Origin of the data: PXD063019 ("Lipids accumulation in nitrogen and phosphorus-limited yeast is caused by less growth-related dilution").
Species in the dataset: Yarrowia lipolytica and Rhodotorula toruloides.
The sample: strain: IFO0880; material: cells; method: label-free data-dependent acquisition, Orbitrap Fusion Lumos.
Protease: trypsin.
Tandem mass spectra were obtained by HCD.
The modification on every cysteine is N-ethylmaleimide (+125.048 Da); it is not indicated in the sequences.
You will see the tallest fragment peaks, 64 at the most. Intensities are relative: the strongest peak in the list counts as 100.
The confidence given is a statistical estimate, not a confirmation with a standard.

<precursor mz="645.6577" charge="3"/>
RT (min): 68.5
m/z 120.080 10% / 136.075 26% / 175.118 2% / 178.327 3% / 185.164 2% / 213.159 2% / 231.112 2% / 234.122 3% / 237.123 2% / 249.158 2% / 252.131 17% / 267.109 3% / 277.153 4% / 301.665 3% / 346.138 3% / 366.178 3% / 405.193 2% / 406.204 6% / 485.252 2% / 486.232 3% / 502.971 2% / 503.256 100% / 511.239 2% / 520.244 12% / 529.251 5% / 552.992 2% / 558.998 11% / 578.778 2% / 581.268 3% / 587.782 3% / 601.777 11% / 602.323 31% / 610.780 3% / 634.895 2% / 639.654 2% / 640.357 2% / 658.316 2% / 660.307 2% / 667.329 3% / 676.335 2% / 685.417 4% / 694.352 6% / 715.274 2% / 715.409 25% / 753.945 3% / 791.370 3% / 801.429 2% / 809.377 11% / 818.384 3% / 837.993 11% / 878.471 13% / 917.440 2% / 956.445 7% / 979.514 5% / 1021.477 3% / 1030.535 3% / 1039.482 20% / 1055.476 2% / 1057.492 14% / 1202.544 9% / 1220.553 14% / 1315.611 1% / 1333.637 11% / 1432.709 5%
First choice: EHVSQIDFTYLVPSGSR
Posterior probability: 99%
Other contenders: none close
Molecular formula: C86H131N23O28
Mass error: -1.1 ppm
Backbone bonds with an ion: 12 of 16
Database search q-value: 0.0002
Fragment ions:
- 175.118: y1
- 406.204: y4
- 503.256: y5
- 252.131: y5^2
- 602.323: y6
- 301.665: y6^2
- 715.409: y7
- 878.471: y8
- 979.514: y9
- 267.109: b2
- 366.178: b3
- 581.268: b5
- 694.352: b6
- 809.377: b7
- 405.193: b7^2
- 956.445: b8
- 1057.492: b9
- 529.251: b9^2
- 1220.553: b10
- 610.780: b10^2
- 1333.637: b11
- 667.329: b11^2
- 1432.709: b12
- 485.252: y5-18
- 486.232: y5-17
- 676.335: b6-18
- 791.370: b7-18
- 1039.482: b9-18
- 520.244: b9-18^2
- 1202.544: b10-18
- 601.777: b10-18^2
- 658.316: b11-18^2
- 639.654: parent-18^3
- 185.164: internal LV-28
- 213.159: internal LV
- 249.158: internal YL-28
- 277.153: internal YL
- 120.080: imm F
- 136.075: imm Y